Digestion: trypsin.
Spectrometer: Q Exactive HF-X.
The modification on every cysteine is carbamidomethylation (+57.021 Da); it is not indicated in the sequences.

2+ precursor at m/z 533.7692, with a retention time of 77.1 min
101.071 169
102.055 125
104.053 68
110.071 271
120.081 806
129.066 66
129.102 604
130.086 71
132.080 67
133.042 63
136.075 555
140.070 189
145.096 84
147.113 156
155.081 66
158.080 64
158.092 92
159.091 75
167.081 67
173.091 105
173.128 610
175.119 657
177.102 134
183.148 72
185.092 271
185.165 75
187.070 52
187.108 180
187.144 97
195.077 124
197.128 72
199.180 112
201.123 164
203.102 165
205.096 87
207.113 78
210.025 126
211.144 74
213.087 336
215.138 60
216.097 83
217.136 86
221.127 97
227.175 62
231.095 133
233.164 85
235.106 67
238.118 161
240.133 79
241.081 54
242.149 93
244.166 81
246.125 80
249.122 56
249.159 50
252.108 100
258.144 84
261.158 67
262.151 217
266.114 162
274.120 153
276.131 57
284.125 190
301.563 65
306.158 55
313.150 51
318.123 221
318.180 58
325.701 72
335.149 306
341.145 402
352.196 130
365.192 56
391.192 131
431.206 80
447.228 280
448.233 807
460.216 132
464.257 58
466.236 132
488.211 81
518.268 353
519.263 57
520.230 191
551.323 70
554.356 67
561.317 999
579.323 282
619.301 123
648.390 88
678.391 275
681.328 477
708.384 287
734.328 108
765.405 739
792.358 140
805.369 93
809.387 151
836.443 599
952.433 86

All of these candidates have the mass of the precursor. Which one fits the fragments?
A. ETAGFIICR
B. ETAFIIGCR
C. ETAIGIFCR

The answer is A. The number of matched b and y ions is 9 for A, 5 for B and 5 for C.

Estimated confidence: very strong
Identified fragments: 175.12: y1, 335.15: y2, 448.23: y3, 561.32: y4, 708.38: y5, 765.41: y6, 836.44: y7, 231.10: b2, 619.30: b6, 158.09: y1-NH3, 318.12: y2-NH3, 431.21: y3-NH3, 213.09: b2-H2O, 284.13: b3-H2O, 341.15: b4-H2O, 488.21: b5-H2O, 102.06: a1, 203.10: a2, 318.18: internal GFI, 120.08: immonium F, 133.04: immonium C(cam)